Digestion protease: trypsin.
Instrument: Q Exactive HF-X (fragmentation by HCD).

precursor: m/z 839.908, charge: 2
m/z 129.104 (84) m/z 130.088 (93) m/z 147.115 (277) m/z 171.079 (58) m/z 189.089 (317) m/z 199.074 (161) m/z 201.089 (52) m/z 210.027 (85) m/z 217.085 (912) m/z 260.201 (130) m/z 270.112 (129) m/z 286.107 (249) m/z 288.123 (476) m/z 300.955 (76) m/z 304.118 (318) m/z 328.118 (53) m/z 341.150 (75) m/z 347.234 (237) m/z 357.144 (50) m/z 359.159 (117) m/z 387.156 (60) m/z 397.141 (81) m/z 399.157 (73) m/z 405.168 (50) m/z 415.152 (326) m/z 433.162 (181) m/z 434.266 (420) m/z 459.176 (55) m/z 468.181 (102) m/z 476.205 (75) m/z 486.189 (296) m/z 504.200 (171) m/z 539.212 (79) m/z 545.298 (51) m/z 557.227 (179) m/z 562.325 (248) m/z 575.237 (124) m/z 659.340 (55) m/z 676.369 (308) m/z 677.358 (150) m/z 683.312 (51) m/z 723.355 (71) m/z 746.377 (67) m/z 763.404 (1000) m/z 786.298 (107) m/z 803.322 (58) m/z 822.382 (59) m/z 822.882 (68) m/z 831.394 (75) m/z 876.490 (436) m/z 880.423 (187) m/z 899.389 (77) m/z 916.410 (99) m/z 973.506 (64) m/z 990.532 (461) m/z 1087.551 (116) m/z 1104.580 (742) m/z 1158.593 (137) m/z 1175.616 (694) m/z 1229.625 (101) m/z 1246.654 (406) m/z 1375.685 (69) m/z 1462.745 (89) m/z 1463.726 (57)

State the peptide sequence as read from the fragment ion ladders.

Precursor: m/z 839.908; charge: 2+; neutral mass: 1677.801 Da.

Reading from the C-terminal end, the y series starts at water plus a proton (19.018):
y1 147.115: +128.097 = K
y2 260.201: +113.086 = L/I
y3 347.234: +87.033 = S
y4 434.266: +87.032 = S
y5 562.325: +128.059 = Q
y6 676.369: +114.044 = N
y7 763.404: +87.035 = S
y8 876.490: +113.086 = L/I
y9 990.532: +114.042 = N
y10 1104.580: +114.048 = N
y11 1175.616: +71.036 = A
y12 1246.654: +71.038 = A
y13 1375.685: +129.031 = E
Step from the final y ion to the whole peptide (MH+): 303.12 = a gap that could be M(+15.99) + R

b-ion series, N-terminus onward, starting at 1.007 (a proton):
b2 217.085: +216.078 = a gap that could be C + L/I, or D + T, or E + S
b3 304.118: +87.033 = S
b4 433.162: +129.044 = E
b5 504.200: +71.038 = A
b6 575.237: +71.037 = A
b8 803.322: +228.085 = a gap that could be M + P, or N + N
b9 916.410: +113.088 = L/I

What the steps support is <216.078>SEAANNLSNQSSLK; they leave the rest open. L = Leu or Ile.

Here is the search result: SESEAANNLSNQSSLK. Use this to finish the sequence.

SE weighs 216.075, for the gap of 216.078.
Its calculated mass is 1677.781 Da, and the precursor gives 1677.801.

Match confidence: very strong
Interpreted peaks:
763.404: y7
217.085: b2
1104.580: y10
1175.616: y11
288.123: SEA internal
990.532: y9
876.490: y8
434.266: y4
1246.654: y12
415.152: b4-H2O
304.118: b3
189.089: a2
676.369: y6
486.189: b5-H2O
147.115: y1
286.107: b3-H2O
562.325: y5
347.234: y3
433.162: b4
557.227: b6-H2O
504.200: b5
199.074: b2-H2O
1158.593: y11-NH3
260.201: y2
270.112: SEA-H2O internal
575.237: b6
359.159: SEAA internal
1087.551: y10-NH3
786.298: b8-NH3
1229.625: y12-NH3
916.410: b9
130.088: y1-NH3
129.104: y1-H2O
899.389: b9-NH3
476.205: a5
831.394: precursor-NH3++
723.355: y14-NH3++
1375.685: y13
746.377: y7-NH3
973.506: y9-NH3
803.322: b8
659.340: y6-NH3
201.089: EA internal
545.298: y5-NH3
405.168: a4